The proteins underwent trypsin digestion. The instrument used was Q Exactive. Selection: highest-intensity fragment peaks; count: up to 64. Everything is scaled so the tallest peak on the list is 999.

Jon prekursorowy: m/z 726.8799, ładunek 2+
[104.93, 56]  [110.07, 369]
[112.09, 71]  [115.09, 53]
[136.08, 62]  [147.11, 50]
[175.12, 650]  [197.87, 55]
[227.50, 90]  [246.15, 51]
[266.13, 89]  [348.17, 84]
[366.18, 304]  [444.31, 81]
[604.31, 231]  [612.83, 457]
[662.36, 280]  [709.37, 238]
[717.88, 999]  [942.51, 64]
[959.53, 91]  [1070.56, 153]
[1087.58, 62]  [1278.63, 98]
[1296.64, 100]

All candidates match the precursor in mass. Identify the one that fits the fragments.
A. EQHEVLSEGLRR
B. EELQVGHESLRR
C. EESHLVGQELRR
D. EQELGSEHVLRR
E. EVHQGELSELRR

(E)

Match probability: 99%
Explained peaks: immonium H at 110.07 | immonium R-NH3 at 112.09 | y1 at 175.12 | internal HQ at 266.13 | b3-H2O at 348.17 | b3 at 366.18 | y3 at 444.31 | y10-NH3^2 at 604.31 | y10^2 at 612.83 | y11^2 at 662.36 | p-H2O^2 at 717.88 | y8-NH3 at 942.51 | y8 at 959.53 | y9-NH3 at 1070.56 | y9 at 1087.58 | b11 at 1278.63